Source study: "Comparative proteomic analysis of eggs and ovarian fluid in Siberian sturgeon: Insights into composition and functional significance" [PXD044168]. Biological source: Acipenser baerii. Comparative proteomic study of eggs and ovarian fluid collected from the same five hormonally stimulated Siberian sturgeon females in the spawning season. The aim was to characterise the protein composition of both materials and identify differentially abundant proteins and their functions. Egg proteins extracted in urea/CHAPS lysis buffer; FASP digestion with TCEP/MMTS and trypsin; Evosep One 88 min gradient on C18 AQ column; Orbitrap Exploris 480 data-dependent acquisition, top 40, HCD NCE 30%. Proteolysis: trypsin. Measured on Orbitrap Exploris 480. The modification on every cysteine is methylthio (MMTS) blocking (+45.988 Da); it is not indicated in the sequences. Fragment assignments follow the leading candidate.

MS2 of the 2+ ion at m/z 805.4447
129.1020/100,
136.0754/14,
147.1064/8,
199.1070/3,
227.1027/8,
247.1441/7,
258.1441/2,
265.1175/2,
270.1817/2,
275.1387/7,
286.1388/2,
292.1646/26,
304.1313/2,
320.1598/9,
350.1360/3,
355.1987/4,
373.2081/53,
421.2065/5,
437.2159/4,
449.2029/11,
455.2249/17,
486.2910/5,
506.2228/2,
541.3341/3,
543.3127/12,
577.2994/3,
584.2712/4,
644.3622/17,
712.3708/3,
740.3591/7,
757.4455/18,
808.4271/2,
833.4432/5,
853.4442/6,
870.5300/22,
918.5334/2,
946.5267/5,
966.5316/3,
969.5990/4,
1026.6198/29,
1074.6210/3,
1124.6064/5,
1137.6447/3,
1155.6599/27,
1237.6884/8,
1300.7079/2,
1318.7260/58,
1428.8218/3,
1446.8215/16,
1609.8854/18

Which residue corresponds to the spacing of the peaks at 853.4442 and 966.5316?
The two peaks differ by 113.0874; this matches leucine or isoleucine (L/I), residue mass 113.0841.

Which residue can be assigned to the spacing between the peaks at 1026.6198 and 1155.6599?
Measured gap 129.0401 versus residue mass 129.0426: a match to glutamate (E).

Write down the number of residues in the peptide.
Residues: 14.

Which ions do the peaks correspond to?
ion	m/z
y(3)	373.2081
y(4)	486.2910
y(5)	543.3127
y(6)	644.3622
y(7)	757.4455
y(8)	870.5300
y(9)	969.5990
y(10)	1026.6198
y(11)	1155.6599
y(12)	1318.7260
y(13)	1446.8215
b(2)	292.1646
b(3)	455.2249
b(4)	584.2712
b(6)	740.3591
b(7)	853.4442
b(8)	966.5316
b(10)	1124.6064
b(11)	1237.6884
y(1)-H2O	129.1020
y(2)-H2O	258.1441
y(3)-H2O	355.1987
y(11)-H2O	1137.6447
y(12)-H2O	1300.7079
y(13)-H2O	1428.8218
b(2)-NH3	275.1387
b(3)-H2O	437.2159
a(6)	712.3708
p	1609.8854
int. PE-CO	199.1070
int. PE	227.1027
int. GVI	270.1817
int. EGV	286.1388
int. YEG	350.1360
int. KYE	421.2065
int. YEGV	449.2029
Imm-Y	136.0754

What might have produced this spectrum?
1) YKYEGVILTGLPEK	99%